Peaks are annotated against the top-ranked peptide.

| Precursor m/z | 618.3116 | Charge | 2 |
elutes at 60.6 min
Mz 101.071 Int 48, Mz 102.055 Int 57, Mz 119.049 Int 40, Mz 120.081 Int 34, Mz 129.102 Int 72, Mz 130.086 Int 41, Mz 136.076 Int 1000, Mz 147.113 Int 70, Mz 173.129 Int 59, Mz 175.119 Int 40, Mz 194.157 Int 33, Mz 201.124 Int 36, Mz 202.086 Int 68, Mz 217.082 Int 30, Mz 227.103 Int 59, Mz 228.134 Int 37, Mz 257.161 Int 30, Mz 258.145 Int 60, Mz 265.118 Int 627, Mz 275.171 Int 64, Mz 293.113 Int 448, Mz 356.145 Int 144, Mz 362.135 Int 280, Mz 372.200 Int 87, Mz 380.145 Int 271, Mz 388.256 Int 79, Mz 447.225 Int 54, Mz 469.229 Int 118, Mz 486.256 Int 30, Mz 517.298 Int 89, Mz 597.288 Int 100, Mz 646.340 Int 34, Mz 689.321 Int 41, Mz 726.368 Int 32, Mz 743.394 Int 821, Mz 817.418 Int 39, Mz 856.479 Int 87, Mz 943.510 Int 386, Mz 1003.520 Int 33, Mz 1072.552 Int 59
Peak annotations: y1 (147.113) | y2 (275.171) | y3 (388.256) | y4 (517.298) | y5 (646.340) | y6 (743.394) | y6++ (372.200) | y7 (856.479) | y8 (943.510) | y9 (1072.552) | b2 (293.113) | b3 (380.145) | y1-H2O (129.102) | y1-NH3 (130.086) | y2-H2O (257.161) | y2-NH3 (258.145) | y6-NH3 (726.368) | b3-H2O (362.135) | a2 (265.118) | internal-SL-CO (173.129) | internal-SL (201.124) | internal-ES (217.082) | internal-PE (227.103) | internal-PEE (356.145) | internal-LPEE (469.229) | internal-PEELQ (597.288) | imm Q (101.071) | imm E (102.055) | imm Y (136.076)
Sequence: YESLPEELQK (confidence 0.99)
Chemical formula: C55H86N12O20; Calculated monoisotopic mass: 1234.6081 Da; Precursor mass error: +0.4 ppm; Protein match: Hsp90 co-chaperone Cdc37 (CDC37, Q16543); Position in protein: 298-307; Residues the ladder does not order: none

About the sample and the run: The sample analysed here came from Homo sapiens. Sample conditions: material: saliva; clinical group: healthy; fraction: 8. Peptide fragmentation: HCD.